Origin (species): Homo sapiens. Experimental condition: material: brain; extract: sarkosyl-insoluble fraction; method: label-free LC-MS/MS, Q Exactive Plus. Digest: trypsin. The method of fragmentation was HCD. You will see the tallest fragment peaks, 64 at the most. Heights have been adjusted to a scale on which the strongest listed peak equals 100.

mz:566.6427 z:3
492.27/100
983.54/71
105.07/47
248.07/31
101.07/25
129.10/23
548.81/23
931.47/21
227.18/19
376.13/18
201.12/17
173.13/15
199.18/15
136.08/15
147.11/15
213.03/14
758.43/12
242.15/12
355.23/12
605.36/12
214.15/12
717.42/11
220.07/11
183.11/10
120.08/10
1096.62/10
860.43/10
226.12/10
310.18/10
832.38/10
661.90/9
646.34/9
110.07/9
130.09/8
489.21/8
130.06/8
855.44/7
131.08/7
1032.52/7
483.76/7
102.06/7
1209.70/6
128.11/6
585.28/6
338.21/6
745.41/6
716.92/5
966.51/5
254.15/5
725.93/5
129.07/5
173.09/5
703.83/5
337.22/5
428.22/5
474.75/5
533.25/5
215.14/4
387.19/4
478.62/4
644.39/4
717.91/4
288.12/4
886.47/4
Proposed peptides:
- SC(cam)QIIIPQNQVNRK	99%
Modifications: carbamidomethylation on C2 | Elemental formula: C71H124N24O22S | Monoisotopic mass: 1696.9043 Da | Bonds covered: 7 of 13 | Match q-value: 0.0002 | Measured neutral mass: 1696.906 Da
Interpreted peaks:
492.27/100 = y_8++
983.54/71 = y_8
105.07/47 = ?
248.07/31 = b_2
101.07/25 = immonium Q
129.10/23 = y_1-H2O
548.81/23 = y_9++
931.47/21 = ?
227.18/19 = int. II
376.13/18 = b_3
201.12/17 = ?
173.13/15 = ?
199.18/15 = int. II-CO
136.08/15 = ?
147.11/15 = y_1
213.03/14 = ?
758.43/12 = y_6
242.15/12 = int. QI
355.23/12 = int. QII
605.36/12 = y_10++
214.15/12 = int. QI-CO
717.42/11 = y_12-NH3++
220.07/11 = a_2
183.11/10 = ?
120.08/10 = ?
1096.62/10 = y_9
860.43/10 = ?
226.12/10 = int. PQ
310.18/10 = ?
832.38/10 = ?
661.90/9 = y_11++
646.34/9 = ?
110.07/9 = ?
130.09/8 = y_1-NH3
489.21/8 = b_4
130.06/8 = ?
855.44/7 = ?
131.08/7 = ?
1032.52/7 = ?
483.76/7 = y_8-NH3++
102.06/7 = ?
1209.70/6 = y_10
128.11/6 = ?
585.28/6 = ?
338.21/6 = ?
745.41/6 = ?
716.92/5 = ?
966.51/5 = y_8-NH3
254.15/5 = ?
725.93/5 = y_12++
129.07/5 = ?
173.09/5 = ?
703.83/5 = ?
337.22/5 = ?
428.22/5 = ?
474.75/5 = ?
533.25/5 = ?
215.14/4 = ?
387.19/4 = ?
478.62/4 = ?
644.39/4 = ?
717.91/4 = ?
288.12/4 = ?
886.47/4 = ?